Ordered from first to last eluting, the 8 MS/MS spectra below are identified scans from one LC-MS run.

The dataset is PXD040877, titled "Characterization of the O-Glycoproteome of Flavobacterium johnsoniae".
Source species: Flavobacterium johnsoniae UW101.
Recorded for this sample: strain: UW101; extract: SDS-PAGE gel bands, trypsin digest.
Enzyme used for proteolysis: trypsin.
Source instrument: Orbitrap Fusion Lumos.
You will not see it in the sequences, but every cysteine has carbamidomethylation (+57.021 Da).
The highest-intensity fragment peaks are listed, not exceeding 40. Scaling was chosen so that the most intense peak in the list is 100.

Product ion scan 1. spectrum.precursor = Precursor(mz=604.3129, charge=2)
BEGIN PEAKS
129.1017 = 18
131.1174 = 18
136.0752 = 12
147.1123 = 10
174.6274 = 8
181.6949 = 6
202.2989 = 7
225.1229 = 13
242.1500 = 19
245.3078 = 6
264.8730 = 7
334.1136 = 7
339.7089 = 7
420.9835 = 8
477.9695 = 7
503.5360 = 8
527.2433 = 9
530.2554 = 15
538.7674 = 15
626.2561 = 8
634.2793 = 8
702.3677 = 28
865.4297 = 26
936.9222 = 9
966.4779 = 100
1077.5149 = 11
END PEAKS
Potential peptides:
1. IQTYYNHIR (90%)
PTMs: none
Theoretical neutral mass: 1206.6146 Da
Bonds covered: 3 of 8
From protein: Uncharacterized protein (Fjoh_4323, A5FBU2)
Location: 3-11
Fragment annotation: 702.3677 is y5; 865.4297 is y6; 966.4779 is y7; 242.1500 is b2; 1077.5149 is y8-NH3; 538.7674 is y8-H2O++; 225.1229 is b2-NH3; 136.0752 is immonium Y

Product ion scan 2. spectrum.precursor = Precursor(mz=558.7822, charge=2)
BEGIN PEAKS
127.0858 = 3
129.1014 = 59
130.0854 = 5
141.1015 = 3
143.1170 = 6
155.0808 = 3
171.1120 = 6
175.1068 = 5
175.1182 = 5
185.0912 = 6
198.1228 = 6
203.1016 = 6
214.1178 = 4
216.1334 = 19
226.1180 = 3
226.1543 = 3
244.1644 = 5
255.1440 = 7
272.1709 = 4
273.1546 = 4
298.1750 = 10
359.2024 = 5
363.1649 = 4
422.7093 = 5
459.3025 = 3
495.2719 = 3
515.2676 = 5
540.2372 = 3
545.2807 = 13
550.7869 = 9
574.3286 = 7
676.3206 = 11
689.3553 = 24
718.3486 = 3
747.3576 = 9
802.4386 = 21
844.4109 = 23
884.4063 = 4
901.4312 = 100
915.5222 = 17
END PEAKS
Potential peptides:
1. SKGPAMWSPR (99%)
PTMs: none
Theoretical neutral mass: 1115.5546 Da
Bonds covered: 9 of 9
From protein: tRNA uridine 5-carboxymethylaminomethyl modification enzyme MnmG (mnmG, A5FL86)
Location: 86-95
Fragment annotation: 175.1182 is y1; 272.1709 is y2; 359.2024 is y3; 545.2807 is y4; 676.3206 is y5; 747.3576 is y6; 844.4109 is y7; 422.7093 is y7++; 901.4312 is y8; 515.2676 is y9++; 216.1334 is b2; 273.1546 is b3; 884.4063 is y8-NH3; 198.1228 is b2-H2O; 255.1440 is b3-H2O; 127.0858 is int(GP-CO); 155.0808 is int(GP); 185.0912 is int(SP); 226.1180 is int(GPA)

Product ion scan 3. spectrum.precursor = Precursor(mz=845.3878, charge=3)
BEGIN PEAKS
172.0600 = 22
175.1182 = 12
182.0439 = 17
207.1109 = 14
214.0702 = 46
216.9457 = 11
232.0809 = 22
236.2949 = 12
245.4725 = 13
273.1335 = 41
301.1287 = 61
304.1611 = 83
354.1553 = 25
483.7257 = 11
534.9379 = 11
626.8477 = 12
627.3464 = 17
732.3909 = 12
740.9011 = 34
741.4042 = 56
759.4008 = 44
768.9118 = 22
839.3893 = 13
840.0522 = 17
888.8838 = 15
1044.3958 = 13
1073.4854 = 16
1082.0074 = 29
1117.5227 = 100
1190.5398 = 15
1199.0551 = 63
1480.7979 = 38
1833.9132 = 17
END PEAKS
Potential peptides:
1. HYAANNQETNRDFVDVQIDER (90%)
PTMs: none
Theoretical neutral mass: 2533.1582 Da
Bonds covered: 6 of 20
From protein: Candidate beta-glycosidase Glycoside hydrolase family 3 (Fjoh_0775, A5FLV3)
Location: 199-219
Fragment annotation: 175.1182 is y1; 304.1611 is y2; 759.4008 is y6; 1082.0074 is y18++; 1117.5227 is y19++; 1199.0551 is y20++; 301.1287 is b2; 1073.4854 is y18-NH3++; 1190.5398 is y20-NH3++; 354.1553 is b3-H2O; 273.1335 is a2; 839.3893 is parent-H2O+++

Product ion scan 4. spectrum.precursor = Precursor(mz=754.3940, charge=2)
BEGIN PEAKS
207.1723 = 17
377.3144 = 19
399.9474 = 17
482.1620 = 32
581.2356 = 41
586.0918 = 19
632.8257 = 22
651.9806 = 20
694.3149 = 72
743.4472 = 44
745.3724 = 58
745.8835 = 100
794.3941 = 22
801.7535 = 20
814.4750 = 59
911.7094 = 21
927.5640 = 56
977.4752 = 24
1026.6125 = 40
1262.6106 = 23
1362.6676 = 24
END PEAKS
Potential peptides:
1. HDNDVIAGINNVVK (90%)
PTMs: none
Theoretical neutral mass: 1506.7791 Da
Bonds covered: 5 of 13
From protein: Sodium/hydrogen exchanger (Fjoh_3830, A5FD70)
Location: 493-506
Fragment annotation: 743.4472 is y7; 814.4750 is y8; 927.5640 is y9; 1026.6125 is y10; 482.1620 is b4; 581.2356 is b5; 694.3149 is b6; 1262.6106 is b12; 745.8835 is parent-NH3++

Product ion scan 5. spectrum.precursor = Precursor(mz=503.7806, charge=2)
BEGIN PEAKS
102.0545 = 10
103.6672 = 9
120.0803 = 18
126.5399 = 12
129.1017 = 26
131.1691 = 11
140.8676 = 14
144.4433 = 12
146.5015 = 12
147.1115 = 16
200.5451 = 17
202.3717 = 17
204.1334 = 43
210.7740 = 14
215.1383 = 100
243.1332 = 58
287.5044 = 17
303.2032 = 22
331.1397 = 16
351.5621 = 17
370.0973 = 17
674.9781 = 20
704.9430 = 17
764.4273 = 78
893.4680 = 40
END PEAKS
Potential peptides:
1. LEFNSIVGK (99%)
PTMs: none
Theoretical neutral mass: 1005.5495 Da
Bonds covered: 5 of 8
From protein: DUF3078 domain-containing protein (Fjoh_1173, A5FKR4)
Location: 117-125
Fragment annotation: 147.1115 is y1; 204.1334 is y2; 303.2032 is y3; 764.4273 is y7; 893.4680 is y8; 243.1332 is b2; 129.1017 is y1-H2O; 215.1383 is a2; 102.0545 is immonium E; 120.0803 is immonium F

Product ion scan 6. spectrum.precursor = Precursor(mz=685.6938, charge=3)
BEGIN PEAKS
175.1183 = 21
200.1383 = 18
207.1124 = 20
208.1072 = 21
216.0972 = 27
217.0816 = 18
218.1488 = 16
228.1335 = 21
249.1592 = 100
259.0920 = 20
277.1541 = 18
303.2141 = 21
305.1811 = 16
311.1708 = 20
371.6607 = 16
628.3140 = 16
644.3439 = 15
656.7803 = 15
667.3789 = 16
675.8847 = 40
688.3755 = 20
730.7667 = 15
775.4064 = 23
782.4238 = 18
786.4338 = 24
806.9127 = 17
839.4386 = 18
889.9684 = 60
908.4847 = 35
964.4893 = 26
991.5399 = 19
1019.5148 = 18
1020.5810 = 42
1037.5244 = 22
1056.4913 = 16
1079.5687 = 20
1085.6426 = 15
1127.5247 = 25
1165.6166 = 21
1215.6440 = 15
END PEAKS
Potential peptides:
1. YITNIEGVKEYSLNNGLK (90%)
PTMs: none
Theoretical neutral mass: 2054.0684 Da
Bonds covered: 6 of 17
From protein: Peptidase family M16 domain protein (Fjoh_2253, A5FHP1)
Location: 31-48
Fragment annotation: 908.4847 is y8; 1037.5244 is y9; 1165.6166 is y10; 782.4238 is y14++; 839.4386 is y15++; 889.9684 is y16++; 277.1541 is b2; 1019.5148 is y9-H2O; 249.1592 is a2

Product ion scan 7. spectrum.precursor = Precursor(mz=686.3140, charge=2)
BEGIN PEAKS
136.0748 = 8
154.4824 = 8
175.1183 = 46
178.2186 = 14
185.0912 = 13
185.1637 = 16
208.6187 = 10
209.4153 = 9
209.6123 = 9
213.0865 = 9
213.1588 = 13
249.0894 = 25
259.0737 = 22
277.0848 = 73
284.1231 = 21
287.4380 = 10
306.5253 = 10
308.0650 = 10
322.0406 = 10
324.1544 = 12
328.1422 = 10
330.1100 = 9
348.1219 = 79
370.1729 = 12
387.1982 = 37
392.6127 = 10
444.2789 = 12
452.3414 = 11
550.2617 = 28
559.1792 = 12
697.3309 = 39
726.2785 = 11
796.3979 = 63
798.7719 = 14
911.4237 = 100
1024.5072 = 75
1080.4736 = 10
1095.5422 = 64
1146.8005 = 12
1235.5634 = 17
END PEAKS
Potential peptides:
1. M(+15.99)EAIDVFYPDR (99%)
PTMs: oxidation on M1
Theoretical neutral mass: 1370.6177 Da
Bonds covered: 8 of 10
From protein: Signal recognition particle protein (ffh, A5FNE4)
Location: 278-288
Fragment annotation: 175.1183 is y1; 387.1982 is y3; 550.2617 is y4; 697.3309 is y5; 796.3979 is y6; 911.4237 is y7; 1024.5072 is y8; 1095.5422 is y9; 277.0848 is b2; 348.1219 is b3; 370.1729 is y3-NH3; 213.0865 is b2-CH4SO; 259.0737 is b2-H2O; 284.1231 is b3-CH4SO; 330.1100 is b3-H2O; 249.0894 is a2; 136.0748 is immonium Y

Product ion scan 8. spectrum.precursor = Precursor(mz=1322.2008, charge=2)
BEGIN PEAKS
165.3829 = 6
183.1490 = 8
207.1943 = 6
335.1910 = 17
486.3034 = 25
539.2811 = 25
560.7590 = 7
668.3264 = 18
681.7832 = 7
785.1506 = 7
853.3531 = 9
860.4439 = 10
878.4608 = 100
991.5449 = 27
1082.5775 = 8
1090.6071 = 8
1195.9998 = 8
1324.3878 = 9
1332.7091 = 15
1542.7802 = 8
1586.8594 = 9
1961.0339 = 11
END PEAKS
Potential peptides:
1. ANGQTVLAEGEKINQVLPLEGFSTK (90%)
PTMs: none
Theoretical neutral mass: 2642.3915 Da
Bonds covered: 7 of 24
From protein: Aminopeptidase N-like protein (Fjoh_1773, A5FJ10)
Location: 108-132
Fragment annotation: 335.1910 is y3; 539.2811 is y5; 668.3264 is y6; 878.4608 is y8; 991.5449 is y9; 1090.6071 is y10; 1332.7091 is y12; 860.4439 is y8-H2O